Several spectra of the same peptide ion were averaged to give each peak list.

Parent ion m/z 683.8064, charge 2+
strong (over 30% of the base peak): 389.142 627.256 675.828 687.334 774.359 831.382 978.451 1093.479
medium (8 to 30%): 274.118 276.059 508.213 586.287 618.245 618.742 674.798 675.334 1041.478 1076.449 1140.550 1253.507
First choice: IC(+57.02)DFGSTSTNHK
Posterior probability: 0.99
Modifications: carbamidomethylation on C2
Formula: C56H87N17O21S
Calculated mass: 1365.5983 Da
Order not fixed by the main ion series: S8-K12
Peak labels:
| m/z | ion |
|---|---|
| 274.118 | b2 |
| 276.059 | internal-C(+57.02)D |
| 389.142 | b3 |
| 586.287 | y5 |
| 618.245 | y11-H2O^2+ |
| 618.742 | y11-NH3^2+ |
| 627.256 | y11^2+ |
| 674.798 | parent-H2O^2+ |
| 687.334 | y6 |
| 774.359 | y7 |
| 831.382 | y8 |
| 978.451 | y9 |
| 1076.449 | y10-NH3 |
| 1093.479 | y10 |
| 1253.507 | y11 |

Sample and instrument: Source organism: Zea mays. Fragmentation technique: CID.